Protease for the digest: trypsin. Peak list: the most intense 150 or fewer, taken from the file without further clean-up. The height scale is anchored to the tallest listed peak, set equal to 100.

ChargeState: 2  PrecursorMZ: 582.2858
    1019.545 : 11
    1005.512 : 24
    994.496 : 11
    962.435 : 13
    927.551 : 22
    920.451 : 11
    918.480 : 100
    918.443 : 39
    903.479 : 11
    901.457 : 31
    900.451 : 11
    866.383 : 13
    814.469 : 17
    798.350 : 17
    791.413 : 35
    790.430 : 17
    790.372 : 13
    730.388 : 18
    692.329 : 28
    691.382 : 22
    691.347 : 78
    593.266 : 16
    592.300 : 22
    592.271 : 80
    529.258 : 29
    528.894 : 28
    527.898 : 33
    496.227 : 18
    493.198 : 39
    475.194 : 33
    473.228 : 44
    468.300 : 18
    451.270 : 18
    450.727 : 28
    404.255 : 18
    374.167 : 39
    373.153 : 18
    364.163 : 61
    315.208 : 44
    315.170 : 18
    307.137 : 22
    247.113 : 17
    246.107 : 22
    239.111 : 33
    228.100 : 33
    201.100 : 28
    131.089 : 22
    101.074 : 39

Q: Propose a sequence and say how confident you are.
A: [+57.0215]-TSQVVVEGC[+57.0215]K, good, 85% or something unlisted, speculative, 15%

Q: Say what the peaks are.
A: 228.100: b2-H2O, 246.107: b2, 307.137: y2, 364.163: y3, 374.167: b3, 450.727: y8-H2O++, 473.228: b4, 475.194: y4-H2O, 493.198: y4, 592.271: y5, 691.347: y6, 900.451: y8-H2O, 901.457: y8-NH3, 918.480: y8, 1005.512: y9

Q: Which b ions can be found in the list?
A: b2, b3 and b4.